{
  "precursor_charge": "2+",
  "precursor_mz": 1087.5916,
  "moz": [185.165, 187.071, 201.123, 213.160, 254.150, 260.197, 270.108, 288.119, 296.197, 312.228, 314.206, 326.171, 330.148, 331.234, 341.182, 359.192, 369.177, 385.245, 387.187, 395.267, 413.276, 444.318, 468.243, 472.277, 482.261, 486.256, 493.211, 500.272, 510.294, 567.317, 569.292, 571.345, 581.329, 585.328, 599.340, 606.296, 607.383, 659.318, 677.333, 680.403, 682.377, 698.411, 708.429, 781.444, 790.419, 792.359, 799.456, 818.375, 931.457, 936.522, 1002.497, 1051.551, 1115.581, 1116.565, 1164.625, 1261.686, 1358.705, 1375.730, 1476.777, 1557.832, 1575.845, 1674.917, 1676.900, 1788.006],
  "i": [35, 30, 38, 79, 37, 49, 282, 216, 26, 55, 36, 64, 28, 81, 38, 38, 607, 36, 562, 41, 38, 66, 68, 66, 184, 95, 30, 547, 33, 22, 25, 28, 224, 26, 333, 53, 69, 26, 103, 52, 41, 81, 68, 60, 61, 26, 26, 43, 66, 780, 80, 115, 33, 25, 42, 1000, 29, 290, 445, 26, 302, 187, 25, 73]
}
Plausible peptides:
1) DATVIVVTNPLDPMTYLALK (prob. 99%)
Modifications: none
Molecular formula: C99H164N22O30S
Theoretical neutral mass: 2173.1704 Da
Mass error: -0.8 ppm
Protein match: Malate dehydrogenase (mdh, A0A060HG74)
Species: Nitrososphaera viennensis
Observed mass: 2173.169 Da
Order not shown by the fragments: D1-A2, P13-M14, L19-K20
Assignments:
y(11)+	1261.69
y(8)+	936.52
b(4)-H2O+	369.18
b(4)+	387.19
b(5)+	500.27
y(13)+	1476.78
b(6)+	599.34
y(14)+	1575.85
y(12)+	1375.73
b(3)-H2O+	270.11
b(6)-H2O+	581.33
b(3)+	288.12
y(15)+	1674.92
b(5)-H2O+	482.26
y(9)+	1051.55
PMTYLA internal	677.33
b(7)+	698.41
y(3)+	331.23
VI internal	213.16
y(16)+	1788.01
y(5)+	607.38
y(6)+	708.43
a(5)+	472.28
y(4)+	444.32
PLD internal	326.17
b(8)-H2O+	781.44
VIV internal	312.23
PMTYL internal	606.30
b(7)-H2O+	680.40
y(2)+	260.20
y(10)+	1164.63
TVIV internal	413.28
TV internal	201.12
a(4)+	359.19
y(3)-NH3+	314.21
ATVI internal	385.25
VI-CO internal	185.17
b(2)+	187.07
PMTY internal	493.21
y(12)-NH3+	1358.71
PMT internal	330.15
a(6)+	571.35
y(14)-H2O+	1557.83
b(8)+	799.46

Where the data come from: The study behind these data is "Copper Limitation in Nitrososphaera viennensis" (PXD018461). This sample is of Nitrososphaera viennensis EN76 origin. Biomass filtered, bead-beating lysis, TRIzol protein extraction, methanol/acetone wash, in-solution Lys-C/trypsin digestion, desalting; 0.5 µg peptides on EASY-Spray C18, label-free DDA HCD on Q Exactive Plus. Conditions of this sample: strain: EN76; material: cells; treatment: copper limitation (TETA chelator); time: 13 days; extract: TRIzol protein extract. enzyme=trypsin. Acquisition was done on Q Exactive Plus. Fragments with a clear isotope pattern were recalculated as singly charged ions.